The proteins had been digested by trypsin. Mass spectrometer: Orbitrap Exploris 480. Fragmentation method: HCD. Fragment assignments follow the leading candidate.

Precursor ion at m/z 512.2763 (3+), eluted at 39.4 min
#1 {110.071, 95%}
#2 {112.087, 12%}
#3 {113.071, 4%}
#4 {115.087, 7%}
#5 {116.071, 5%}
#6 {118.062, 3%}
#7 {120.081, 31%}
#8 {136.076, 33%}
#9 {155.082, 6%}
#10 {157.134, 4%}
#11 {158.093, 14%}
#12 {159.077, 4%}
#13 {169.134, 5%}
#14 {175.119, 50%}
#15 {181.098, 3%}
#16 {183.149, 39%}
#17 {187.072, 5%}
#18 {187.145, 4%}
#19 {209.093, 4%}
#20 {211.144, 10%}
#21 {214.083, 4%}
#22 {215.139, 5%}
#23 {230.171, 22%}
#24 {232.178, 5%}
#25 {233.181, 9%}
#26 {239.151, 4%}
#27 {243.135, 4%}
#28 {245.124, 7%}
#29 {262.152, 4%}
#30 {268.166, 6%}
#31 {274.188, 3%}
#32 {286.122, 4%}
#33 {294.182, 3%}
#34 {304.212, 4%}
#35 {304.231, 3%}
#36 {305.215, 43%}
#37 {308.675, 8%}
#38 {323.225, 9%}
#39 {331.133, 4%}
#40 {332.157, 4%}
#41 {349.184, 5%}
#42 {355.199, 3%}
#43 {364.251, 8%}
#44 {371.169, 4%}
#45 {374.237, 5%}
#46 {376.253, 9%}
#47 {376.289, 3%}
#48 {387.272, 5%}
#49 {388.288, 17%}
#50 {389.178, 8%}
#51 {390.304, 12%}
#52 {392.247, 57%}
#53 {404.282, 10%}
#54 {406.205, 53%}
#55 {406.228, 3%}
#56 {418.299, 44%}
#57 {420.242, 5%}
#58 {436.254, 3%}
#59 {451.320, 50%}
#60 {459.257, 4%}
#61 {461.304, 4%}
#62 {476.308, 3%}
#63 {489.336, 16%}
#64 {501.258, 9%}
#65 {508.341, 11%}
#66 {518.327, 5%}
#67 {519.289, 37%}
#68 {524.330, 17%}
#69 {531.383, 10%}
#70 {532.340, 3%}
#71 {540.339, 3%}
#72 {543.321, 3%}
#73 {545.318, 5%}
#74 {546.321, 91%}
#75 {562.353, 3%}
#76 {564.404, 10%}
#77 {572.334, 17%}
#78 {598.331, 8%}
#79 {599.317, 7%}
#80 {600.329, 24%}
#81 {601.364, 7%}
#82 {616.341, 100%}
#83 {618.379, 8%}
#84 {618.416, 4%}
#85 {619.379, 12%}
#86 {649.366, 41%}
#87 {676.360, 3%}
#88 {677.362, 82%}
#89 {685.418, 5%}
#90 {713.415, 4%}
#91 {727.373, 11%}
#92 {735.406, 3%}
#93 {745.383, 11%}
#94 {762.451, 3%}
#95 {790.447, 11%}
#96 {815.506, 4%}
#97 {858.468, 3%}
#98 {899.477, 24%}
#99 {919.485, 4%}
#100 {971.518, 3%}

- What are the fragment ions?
  y1 +R (175.119); y2 +S (262.152); y3 +S (349.184); y4 +G (406.205); y5 +L (519.289); y6 +P (616.341); y6 2+ (308.675); y7 +E (745.383); y8 +L (858.468); b1 +[TMTpro]-S (392.247); b3 +PG (546.321); b4 +M (677.362); b5 +L (790.447); b6 +E (919.485); y1-NH3 (158.093); y2-NH3 (245.124); y3-NH3 (332.157); y4-NH3 (389.178); y6-H2O (598.331); y6-NH3 (599.317); y7-H2O (727.373); a1 (364.251); a2 (461.304); a3 (518.327); a4 (649.366); a5 (762.451); internal PG (155.082); internal PL-CO (183.149); internal PL (211.144); internal LE-CO (215.139); internal LE (243.135); internal PLG (268.166); internal PGM (286.122); internal PLGS (355.199); imm. R-NH3 (112.087); cleaved tag (305.215)

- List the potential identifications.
  [TMTpro]-SPGMLEPLGSSR
Conf.: secure

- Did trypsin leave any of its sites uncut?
  None present.

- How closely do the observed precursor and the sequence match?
  Taking 512.2788 as the calculated m/z, the error equals -4.9 ppm.

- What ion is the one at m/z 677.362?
  mz=677.362; ion=b4; description=the first 4 residues (SPGM), charge 1+